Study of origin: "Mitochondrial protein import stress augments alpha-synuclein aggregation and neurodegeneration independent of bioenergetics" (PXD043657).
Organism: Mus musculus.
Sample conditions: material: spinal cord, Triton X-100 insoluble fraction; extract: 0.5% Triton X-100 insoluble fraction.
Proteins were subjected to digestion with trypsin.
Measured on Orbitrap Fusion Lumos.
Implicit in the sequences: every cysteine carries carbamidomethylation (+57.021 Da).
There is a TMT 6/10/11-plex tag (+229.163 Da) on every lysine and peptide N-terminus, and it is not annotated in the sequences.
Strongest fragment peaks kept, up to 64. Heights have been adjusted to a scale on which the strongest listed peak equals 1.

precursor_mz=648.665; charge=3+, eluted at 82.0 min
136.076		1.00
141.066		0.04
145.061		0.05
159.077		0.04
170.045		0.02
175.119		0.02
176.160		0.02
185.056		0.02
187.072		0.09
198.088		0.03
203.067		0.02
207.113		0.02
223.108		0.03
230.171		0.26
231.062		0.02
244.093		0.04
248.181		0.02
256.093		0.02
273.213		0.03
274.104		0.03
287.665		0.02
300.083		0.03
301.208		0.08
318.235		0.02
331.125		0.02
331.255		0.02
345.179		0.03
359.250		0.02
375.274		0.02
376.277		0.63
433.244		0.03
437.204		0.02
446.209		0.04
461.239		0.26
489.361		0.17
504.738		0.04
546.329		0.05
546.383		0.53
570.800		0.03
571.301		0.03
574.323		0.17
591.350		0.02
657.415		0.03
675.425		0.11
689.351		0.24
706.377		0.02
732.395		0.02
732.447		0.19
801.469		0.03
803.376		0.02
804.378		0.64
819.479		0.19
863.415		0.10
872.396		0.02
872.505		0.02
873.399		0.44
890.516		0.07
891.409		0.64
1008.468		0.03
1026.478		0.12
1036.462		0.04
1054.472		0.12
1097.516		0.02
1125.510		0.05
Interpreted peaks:
376.277,y_1
489.361,y_2
546.383,y_3
675.425,y_4
732.447,y_5
819.479,y_6
890.516,y_7
301.208,b_1
461.239,b_2
574.323,b_3
689.351,b_4
804.378,b_5
891.409,b_6
1054.472,b_7
1125.510,b_8
359.250,y_1-17
657.415,y_4-18
801.469,y_6-18
872.505,y_7-18
873.399,b_6-18
1036.462,b_7-18
273.213,a_1
433.244,a_2
546.329,a_3
863.415,a_6
1026.478,a_7
1097.516,a_8
141.066,internal AS-18
145.061,internal SG
159.077,internal AS
185.056,internal DS-18
187.072,internal GE
203.067,internal DS
231.062,internal DD
244.093,internal GEG
256.093,internal SGE-18
274.104,internal SGE
331.125,internal SGEG
136.076,imm Y
230.171,intact tag
Possible sequences:
- ACLDDSYASGEGLK (0.99)
PTMs: only the fixed ones | Molecular formula: C77[13C]8H136N18[15N]2O29S | Calculated mass: 1942.9712 Da | Backbone bonds with an ion: 13 of 13 | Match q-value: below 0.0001 | Protein match: IQ motif and SEC7 domain-containing protein 1 (Iqsec1, Q8R0S2) | Position in protein: 903-916 | Measured neutral mass: 1942.973 Da